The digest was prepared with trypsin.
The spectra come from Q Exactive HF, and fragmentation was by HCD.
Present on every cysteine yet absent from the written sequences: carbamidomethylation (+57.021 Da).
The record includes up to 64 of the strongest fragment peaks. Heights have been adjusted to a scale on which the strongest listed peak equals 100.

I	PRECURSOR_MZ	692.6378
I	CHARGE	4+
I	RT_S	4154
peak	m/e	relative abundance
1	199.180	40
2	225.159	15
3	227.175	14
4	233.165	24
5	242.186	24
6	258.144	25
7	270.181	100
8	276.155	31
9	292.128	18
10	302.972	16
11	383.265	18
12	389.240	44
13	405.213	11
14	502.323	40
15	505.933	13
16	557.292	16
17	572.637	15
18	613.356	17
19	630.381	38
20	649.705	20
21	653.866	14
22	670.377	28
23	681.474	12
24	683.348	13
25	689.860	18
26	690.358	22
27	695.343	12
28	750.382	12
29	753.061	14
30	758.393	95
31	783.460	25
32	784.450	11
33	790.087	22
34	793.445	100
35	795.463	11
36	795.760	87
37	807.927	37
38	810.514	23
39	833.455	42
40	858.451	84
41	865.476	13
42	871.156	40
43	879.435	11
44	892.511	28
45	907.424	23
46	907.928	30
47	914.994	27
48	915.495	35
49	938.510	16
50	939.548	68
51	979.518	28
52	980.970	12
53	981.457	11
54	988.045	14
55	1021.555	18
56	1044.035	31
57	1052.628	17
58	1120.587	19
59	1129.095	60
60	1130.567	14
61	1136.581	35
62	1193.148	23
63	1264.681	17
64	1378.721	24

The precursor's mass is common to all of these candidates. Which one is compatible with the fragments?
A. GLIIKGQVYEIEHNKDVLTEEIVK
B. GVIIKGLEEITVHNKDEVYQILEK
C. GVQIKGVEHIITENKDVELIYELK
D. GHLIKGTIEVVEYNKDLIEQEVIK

B
Tally of matched b and y ions: 0 for A, 31 for B, 2 for C and 0 for D.

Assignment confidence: 99%
Matched peaks: b3 = 270.181, y6 = 793.445, y12 2+ = 758.393, y20 3+ = 795.760, y14 2+ = 858.451, b9 = 939.548, y19 2+ = 1129.095, y3 = 389.240, y21 3+ = 833.455, y22 3+ = 871.156, internal-II-CO = 199.180, y4 = 502.323, y5 = 630.381, y13 2+ = 807.927, y9 = 1136.581, y15 2+ isotope = 915.495, y2 = 276.155, y17 2+ = 1044.035, y7 = 892.511, y16 2+ = 979.518, y15 2+ = 914.994, y2-H2O = 258.144, y11 = 1378.721, a3 = 242.186, b8 = 810.514, y11 2+ isotope = 690.358, internal-YQ = 292.128, y11 2+ = 689.860, b4 = 383.265, y8 = 1021.555, b10 = 1052.628, y5-NH3 = 613.356, y10 = 1264.681, b17 2+ = 938.510, y14 3+ = 572.637, y19 3+ = 753.061, internal-II = 227.175, b18 2+ = 988.045, y12 3+ = 505.933, b16-NH3 2+ = 865.476, internal-YQI = 405.213